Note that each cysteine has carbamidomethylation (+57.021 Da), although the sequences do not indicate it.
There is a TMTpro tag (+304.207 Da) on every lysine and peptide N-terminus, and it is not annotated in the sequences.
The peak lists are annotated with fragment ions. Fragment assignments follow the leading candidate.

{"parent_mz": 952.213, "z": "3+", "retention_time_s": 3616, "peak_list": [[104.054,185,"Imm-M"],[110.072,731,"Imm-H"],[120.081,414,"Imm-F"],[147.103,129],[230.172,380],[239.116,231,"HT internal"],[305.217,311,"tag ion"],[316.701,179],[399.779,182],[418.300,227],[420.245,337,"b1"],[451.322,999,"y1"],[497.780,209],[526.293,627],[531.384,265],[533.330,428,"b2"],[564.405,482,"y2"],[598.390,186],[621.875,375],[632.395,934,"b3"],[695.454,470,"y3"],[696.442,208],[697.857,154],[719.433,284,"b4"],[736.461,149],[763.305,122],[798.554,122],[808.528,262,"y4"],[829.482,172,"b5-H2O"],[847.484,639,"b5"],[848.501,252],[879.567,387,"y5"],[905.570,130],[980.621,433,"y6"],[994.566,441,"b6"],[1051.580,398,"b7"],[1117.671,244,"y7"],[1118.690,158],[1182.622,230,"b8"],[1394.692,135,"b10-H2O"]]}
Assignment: DIVSQFGMETVILHTALMLK [near certain]
Elemental formula: C117[13C]14H218N26[15N]4O35S2 | Calculated monoisotopic mass: 2853.5993 Da | Share of listed intensity explained: 69% | Bonds covered: 15 of 19 | Protein: DENN domain-containing protein 10 (Dennd10, Q9D8N2) | Protein positions: 161-180 | Order taken from the database: E9-L13

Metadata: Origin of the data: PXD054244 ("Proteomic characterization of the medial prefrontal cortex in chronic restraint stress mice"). Species of origin: Mus musculus. Sample conditions: material: medial prefrontal cortex. The sample was digested using trypsin. Which instrument? Orbitrap Fusion Lumos.